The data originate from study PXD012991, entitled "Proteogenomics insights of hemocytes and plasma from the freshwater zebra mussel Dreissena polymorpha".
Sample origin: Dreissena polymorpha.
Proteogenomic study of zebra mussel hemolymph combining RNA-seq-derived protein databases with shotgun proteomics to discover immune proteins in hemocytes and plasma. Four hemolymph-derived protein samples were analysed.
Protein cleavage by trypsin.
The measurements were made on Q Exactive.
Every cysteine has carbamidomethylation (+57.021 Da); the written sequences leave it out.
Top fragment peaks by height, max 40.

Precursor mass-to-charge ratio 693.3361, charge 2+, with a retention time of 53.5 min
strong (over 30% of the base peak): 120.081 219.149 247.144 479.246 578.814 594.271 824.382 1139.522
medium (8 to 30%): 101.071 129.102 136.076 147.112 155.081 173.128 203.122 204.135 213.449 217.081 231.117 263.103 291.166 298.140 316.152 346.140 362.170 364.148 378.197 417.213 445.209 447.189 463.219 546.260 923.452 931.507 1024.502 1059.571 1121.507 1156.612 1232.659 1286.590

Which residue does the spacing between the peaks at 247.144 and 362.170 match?
The gap equals 115.026 and corresponds to aspartate (D), which has a residue mass of 115.027.

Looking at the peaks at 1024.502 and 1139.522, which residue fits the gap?
Here the gap is 115.020, a match for aspartate (D) with its residue mass of 115.027.

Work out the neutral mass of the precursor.
It is 1384.658 Da, since (m/z − 1.00728) × 2 gives that value.

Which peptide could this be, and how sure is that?
VFDTVMVDTSSGK 99%

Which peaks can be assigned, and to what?
y1 147.112; y2 204.135; y3 291.166; y4 378.197; y5 479.246; y6 594.271; y8 824.382; y9 923.452; y10 1024.502; y11 1139.522; y12 1286.590; b2 247.144; b3 362.170; b4 463.219; y1-H2O 129.102; y11-H2O 1121.507; b4-H2O 445.209; a2 219.149; internal-VM-CO 203.122; internal-DT 217.081; internal-VM 231.117; internal-FD 263.103; internal-DTV-H2O 298.140; internal-DTV 316.152; internal-MVD 346.140; internal-FDT 364.148; internal-DTVM 447.189; imm F 120.081

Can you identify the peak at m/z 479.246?
m/z 479.246, ion y5, the last 5 residues (TSSGK), charge 1+.

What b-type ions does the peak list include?
b2, b3 and b4.

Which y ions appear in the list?
y1, y2, y3, y4, y5, y6, y8, y9, y10, y11 and y12.